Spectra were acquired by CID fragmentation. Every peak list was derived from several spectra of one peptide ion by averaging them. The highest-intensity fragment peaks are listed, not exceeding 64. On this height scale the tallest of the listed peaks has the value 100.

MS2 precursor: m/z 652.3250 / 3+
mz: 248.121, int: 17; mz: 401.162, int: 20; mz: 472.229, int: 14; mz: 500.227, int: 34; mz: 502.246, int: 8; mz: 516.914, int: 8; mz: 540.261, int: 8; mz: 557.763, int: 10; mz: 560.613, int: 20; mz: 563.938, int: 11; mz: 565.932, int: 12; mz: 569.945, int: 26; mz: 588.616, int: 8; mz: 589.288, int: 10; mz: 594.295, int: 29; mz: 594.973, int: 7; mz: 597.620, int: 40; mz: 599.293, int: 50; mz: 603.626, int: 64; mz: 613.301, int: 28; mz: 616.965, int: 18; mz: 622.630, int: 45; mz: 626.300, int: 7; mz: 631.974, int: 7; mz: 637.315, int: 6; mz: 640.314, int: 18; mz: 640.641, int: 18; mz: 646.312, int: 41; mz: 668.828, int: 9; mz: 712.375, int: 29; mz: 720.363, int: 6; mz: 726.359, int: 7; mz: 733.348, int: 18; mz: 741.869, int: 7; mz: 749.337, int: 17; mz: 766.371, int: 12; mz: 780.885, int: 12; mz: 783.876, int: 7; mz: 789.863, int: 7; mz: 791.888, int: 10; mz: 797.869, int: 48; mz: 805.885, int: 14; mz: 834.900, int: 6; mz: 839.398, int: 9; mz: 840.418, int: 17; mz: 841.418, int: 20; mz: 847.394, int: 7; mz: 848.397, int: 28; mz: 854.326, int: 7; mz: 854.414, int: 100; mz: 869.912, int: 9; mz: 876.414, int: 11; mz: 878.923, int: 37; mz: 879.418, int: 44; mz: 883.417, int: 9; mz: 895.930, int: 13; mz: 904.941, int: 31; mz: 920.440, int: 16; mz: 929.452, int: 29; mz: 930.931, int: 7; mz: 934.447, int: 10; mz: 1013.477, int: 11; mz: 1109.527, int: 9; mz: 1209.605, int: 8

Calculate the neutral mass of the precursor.
That works out to 1953.953 Da: (m/z − 1.00728) × 3.

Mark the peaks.
248.121  y3+
401.162  b4+
472.229  y5-H2O+
500.227  b5+
540.261  b10++
557.763  y10++
599.293  b6+
646.312  precursor-H2O+++
668.828  b12++
712.375  b7+
733.348  b13++
797.869  b14++
841.418  b8+
854.414  b15++
869.912  y16-H2O++
876.414  y8+
878.923  y16++
879.418  y16++ isotope
895.930  b16-H2O++
904.941  b16++
920.440  y17-H2O++
929.452  y17++
1013.477  y9+

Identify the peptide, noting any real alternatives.
1. PTSDVVIETHKEEELTGA	0.99

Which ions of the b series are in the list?
b4, b5, b6, b7, b8, b10, b12, b13, b14, b15 and b16.

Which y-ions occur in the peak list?
y3, y8, y9, y10, y16 and y17.

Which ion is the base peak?
What appears at m/z 854.414 is b15++, namely the first 15 residues (PTSDVVIETHKEEEL), charge 2+.